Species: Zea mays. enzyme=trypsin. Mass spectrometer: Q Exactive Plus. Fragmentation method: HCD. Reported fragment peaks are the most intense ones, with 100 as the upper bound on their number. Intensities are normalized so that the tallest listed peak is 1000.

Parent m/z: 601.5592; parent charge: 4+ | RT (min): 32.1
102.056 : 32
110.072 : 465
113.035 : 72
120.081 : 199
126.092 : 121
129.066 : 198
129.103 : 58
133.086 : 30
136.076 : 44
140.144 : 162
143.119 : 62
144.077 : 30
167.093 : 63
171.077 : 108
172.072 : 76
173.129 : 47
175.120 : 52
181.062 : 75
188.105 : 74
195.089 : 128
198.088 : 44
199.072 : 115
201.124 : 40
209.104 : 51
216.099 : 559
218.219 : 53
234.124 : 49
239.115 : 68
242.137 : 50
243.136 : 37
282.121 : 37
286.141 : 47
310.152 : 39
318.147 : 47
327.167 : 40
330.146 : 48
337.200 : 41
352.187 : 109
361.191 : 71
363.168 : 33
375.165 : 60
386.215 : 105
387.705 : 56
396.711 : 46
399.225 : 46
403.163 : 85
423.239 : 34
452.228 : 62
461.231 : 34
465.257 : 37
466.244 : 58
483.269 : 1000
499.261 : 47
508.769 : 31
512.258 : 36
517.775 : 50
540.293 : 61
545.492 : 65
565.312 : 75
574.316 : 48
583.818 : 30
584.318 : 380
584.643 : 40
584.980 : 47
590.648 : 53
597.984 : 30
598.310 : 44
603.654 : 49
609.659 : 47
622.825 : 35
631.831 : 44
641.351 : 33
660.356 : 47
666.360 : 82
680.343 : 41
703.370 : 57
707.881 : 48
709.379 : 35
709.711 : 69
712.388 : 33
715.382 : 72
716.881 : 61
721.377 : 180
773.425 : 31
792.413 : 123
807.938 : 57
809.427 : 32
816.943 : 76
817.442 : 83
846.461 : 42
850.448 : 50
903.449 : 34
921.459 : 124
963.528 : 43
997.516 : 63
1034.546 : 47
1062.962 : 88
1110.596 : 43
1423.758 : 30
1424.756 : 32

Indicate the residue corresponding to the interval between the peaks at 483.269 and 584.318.
That is a gap of 101.049, so it matches threonine (T) (residue mass 101.048).

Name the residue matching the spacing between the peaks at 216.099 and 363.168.
A residue mass of 147.068, that of phenylalanine (F), matches the observed gap of 147.069.

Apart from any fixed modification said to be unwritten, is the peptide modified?
Modified: yes (malonylation on K10).

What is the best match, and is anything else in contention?
TNFGIGHSIK(+86.00)DLLEAHTPPGGR (very strong)

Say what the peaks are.
102.056: imm(E), 110.072: imm(H), 120.081: imm(F), 167.093: int. GH-CO, 173.129: int. SI-CO, 175.120: y1, 188.105: a2, 195.089: int. GH, 198.088: b2-H2O, 199.072: b2-NH3, 201.124: int. SI, 209.104: int. AH, 216.099: b2, 239.115: int. HT, 242.137: y5(2+), 243.136: int. LE, 282.121: int. GHS, 310.152: int. AHT, 352.187: y7-H2O(2+), 361.191: y7(2+), 363.168: b3, 386.215: y4, 387.705: y8-H2O(2+), 396.711: y8(2+), 403.163: b4-NH3, 452.228: y9-H2O(2+), 461.231: y9(2+), 466.244: y5-NH3, 483.269: y5, 508.769: y10-H2O(2+), 517.775: y10(2+), 565.312: y11-H2O(2+), 574.316: y11(2+), 584.318: y6, 622.825: y12-H2O(2+), 631.831: y12(2+), 703.370: y7-H2O, 721.377: y7, 792.413: y8, 903.449: y9-H2O, 921.459: y9, 1034.546: y10

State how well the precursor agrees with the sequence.
The m/z calculates to 601.5567, so the error is +4.1 ppm.

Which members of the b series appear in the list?
b2 and b3.